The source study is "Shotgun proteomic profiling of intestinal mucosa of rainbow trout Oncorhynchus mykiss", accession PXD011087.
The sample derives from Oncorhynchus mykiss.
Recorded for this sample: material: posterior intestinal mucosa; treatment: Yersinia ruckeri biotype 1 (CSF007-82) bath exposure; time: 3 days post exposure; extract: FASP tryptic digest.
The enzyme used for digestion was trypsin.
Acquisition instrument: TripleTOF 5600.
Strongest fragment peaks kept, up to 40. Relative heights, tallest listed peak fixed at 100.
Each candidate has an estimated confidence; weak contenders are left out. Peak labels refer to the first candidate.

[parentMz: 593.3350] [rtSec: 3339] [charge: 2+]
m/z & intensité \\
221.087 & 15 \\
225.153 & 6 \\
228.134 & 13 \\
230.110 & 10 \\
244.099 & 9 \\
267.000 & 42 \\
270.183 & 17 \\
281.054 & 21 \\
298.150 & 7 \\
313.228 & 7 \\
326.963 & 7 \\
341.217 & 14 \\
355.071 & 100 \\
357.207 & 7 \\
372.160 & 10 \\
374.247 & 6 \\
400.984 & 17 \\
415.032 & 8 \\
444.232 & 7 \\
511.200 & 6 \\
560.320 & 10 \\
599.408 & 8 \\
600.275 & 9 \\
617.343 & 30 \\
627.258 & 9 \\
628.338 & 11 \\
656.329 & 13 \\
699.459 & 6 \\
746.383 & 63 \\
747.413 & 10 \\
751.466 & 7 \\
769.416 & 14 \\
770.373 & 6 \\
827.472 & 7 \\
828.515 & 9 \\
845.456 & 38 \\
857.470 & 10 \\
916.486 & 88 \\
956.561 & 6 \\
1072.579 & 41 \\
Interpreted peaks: 374.247 -> y3+, 560.320 -> y4+, 617.343 -> y5+, 746.383 -> y6+, 845.456 -> y7+, 916.486 -> y8+, 1072.579 -> y10+, 270.183 -> b3+, 341.217 -> b4+, 357.207 -> y3-NH3+, 228.134 -> internal QV
Proposed sequence: IGVAVEGWQVK
P(correct): 0.99
Other possibilities: none
Bonds covered: 7 of 10; Neutral mass: 1184.655 Da; Stretches of unproven order: G2-V3, Q9-K11